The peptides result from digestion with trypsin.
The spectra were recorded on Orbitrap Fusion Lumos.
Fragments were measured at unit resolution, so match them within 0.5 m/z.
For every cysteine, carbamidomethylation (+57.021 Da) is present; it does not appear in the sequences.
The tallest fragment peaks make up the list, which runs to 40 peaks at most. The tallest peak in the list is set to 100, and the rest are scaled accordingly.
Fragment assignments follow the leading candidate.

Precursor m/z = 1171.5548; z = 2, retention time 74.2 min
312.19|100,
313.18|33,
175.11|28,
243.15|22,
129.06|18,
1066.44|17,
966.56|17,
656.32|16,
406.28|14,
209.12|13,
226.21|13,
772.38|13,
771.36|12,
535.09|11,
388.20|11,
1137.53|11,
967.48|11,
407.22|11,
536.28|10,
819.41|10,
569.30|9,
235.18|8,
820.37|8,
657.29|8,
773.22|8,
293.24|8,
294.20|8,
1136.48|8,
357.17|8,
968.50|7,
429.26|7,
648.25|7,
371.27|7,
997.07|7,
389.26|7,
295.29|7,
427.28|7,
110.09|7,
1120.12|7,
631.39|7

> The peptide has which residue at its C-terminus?
Arginine, R.

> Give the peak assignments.
175.11 -> y1 +R, 312.19 -> y2 +H, 427.28 -> y3 +D, 569.30 -> y5 +AA, 656.32 -> y6 +S, 819.41 -> y7 +Y, 966.56 -> y8 +F, 1136.48 -> y10 +AV, 243.15 -> b2 +NK, 406.28 -> b3 +Y, 648.25 -> b5 +EL, 294.20 -> y2-H2O, 226.21 -> b2-NH3, 388.20 -> b3-H2O, 631.39 -> b5-NH3, 110.09 -> Imm-H, 657.29 -> y6 isotope, 967.48 -> y8 isotope

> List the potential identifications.
NKYELSDNELAVFYSAADHR - 99%

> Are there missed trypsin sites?
1 missed, following K2.

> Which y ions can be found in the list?
y1, y2, y3, y5, y6, y7, y8 and y10.

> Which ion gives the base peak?
The signal at m/z 312.19 is annotated y2: the last 2 residues (HR), charge 1+.